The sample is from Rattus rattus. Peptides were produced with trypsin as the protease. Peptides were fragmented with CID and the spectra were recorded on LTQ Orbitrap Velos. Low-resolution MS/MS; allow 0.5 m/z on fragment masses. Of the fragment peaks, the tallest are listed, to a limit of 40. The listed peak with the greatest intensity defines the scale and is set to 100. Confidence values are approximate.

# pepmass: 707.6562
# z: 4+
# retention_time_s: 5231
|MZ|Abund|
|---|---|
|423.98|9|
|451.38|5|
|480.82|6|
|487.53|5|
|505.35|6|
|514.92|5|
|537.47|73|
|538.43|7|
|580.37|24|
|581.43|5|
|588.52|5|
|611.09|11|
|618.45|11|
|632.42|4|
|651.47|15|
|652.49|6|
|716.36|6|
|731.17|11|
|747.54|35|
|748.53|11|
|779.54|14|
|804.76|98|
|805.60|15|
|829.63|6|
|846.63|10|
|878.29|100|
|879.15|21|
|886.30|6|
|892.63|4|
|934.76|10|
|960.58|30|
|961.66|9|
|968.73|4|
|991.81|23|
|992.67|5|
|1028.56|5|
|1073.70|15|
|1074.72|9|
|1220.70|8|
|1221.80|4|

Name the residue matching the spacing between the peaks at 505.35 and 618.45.
The spacing of 113.10 matches leucine or isoleucine (L/I), whose residue mass is 113.08.

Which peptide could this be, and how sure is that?
- [+304.2054]-SLLEVNLFPQETLFLQAK[+304.2054]E 99%

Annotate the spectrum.
b5^2: 423.98
b6^2: 480.82
b2: 505.35
b7^2: 537.47
y2: 580.37
y2 13C: 581.43
b8^2: 611.09
b3: 618.45
y3: 651.47
y3 13C: 652.49
b4: 747.54
b4 13C: 748.53
y4: 779.54
y11^2: 804.76
b5: 846.63
y12^2: 878.29
y5: 892.63
y13^2: 934.76
b6: 960.58
b6 13C: 961.66
b14^2: 968.73
y14^2: 991.81
b7: 1073.70
b7 13C: 1074.72
b8: 1220.70
b8 13C: 1221.80